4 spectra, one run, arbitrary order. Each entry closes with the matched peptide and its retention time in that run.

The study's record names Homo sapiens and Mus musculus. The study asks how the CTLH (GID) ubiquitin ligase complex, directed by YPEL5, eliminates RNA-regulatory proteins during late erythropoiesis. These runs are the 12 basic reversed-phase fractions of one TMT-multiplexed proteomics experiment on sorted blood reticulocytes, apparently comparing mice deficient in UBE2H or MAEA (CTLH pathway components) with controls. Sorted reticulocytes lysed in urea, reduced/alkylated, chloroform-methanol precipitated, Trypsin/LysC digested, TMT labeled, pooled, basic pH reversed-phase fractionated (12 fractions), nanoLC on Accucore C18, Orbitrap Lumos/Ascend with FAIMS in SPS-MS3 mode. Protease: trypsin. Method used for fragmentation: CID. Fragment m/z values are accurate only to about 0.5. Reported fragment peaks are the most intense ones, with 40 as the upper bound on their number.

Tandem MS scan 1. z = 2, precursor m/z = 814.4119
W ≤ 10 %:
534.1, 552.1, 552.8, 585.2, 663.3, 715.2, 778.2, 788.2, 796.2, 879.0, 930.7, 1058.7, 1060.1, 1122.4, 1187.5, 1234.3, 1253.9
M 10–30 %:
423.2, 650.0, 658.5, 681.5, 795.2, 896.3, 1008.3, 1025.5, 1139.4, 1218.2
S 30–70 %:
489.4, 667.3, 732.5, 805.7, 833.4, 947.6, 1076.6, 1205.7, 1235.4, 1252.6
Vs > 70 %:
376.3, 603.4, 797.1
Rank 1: FFQEENTENLK[+229.1629] (confidence 0.99)
Assignments: 376.3 y1; 489.4 y2; 603.4 y3; 732.5 y4; 833.4 y5; 947.6 y6; 1076.6 y7; 1205.7 y8; 667.3 y9++; 423.2 b3; 552.1 b4; 681.5 b5; 795.2 b6; 896.3 b7; 1025.5 b8; 1139.4 b9; 1252.6 b10; 930.7 y6-NH3; 1058.7 y7-H2O; 1187.5 y8-H2O; 658.5 y9-H2O++; 534.1 b4-H2O; 663.3 b5-H2O; 1122.4 b9-NH3; 805.7 precursor-H2O++; 796.2 b6 iso1
RT (min): 28.3

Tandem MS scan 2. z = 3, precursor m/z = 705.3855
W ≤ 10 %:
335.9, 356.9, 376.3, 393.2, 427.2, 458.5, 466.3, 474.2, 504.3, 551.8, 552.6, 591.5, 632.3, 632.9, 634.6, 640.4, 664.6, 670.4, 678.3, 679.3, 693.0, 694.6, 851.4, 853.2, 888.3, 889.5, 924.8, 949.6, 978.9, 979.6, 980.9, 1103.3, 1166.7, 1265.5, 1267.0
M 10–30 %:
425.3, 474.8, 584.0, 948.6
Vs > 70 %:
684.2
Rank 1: [+229.1629]-K[+229.1629]M[+15.9949]DSTEPPYSQK[+229.1629] (confidence 0.99)
Assignments: 376.3 y1; 591.5 y3; 851.4 y5; 948.6 y6; 474.8 y6++; 1265.5 y9; 425.3 b3++; 1166.7 b6; 584.0 b6++; 632.3 b7++; 949.6 y6 iso1
RT (min): 14.8

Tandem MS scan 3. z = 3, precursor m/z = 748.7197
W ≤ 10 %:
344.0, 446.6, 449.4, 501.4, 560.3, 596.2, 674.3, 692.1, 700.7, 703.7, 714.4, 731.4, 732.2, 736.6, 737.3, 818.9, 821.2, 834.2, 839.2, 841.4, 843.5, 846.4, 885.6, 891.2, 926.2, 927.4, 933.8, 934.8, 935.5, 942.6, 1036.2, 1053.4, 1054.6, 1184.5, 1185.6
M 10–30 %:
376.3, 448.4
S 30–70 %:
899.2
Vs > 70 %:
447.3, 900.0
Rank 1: FTLSC[+57.0215]TETLMSELGNIAK[+229.1629] (confidence 0.99)
Assignments: 376.3 y1; 447.3 y2; 560.3 y3; 674.3 y4; 731.4 y5; 839.2 b7; 1053.4 b9; 1184.5 b10; 700.7 b12++; 899.2 b16++; 714.4 y5-NH3; 821.2 b7-H2O; 448.4 y2 iso1; 732.2 y5 iso1; 1054.6 b9 iso1; 1185.6 b10 iso1
RT (min): 82.3

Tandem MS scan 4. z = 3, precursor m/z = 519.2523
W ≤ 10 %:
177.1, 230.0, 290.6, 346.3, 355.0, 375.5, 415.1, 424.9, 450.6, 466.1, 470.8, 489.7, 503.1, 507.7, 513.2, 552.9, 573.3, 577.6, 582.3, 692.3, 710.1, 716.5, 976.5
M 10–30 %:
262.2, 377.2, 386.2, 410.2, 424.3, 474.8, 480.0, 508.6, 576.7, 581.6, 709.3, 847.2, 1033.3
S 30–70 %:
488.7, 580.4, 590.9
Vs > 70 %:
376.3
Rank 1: TADHQYMEGFK[+229.1629] (confidence 0.99)
Assignments: 376.3 y1; 262.2 y2++; 580.4 y3; 709.3 y4; 716.5 b6; 847.2 b7; 424.3 b7++; 976.5 b8; 488.7 b8++; 1033.3 b9; 590.9 b10++; 508.6 b9-H2O++ or b9-NH3++; 377.2 y1 iso1; 581.6 y3 iso1
RT (min): 20.2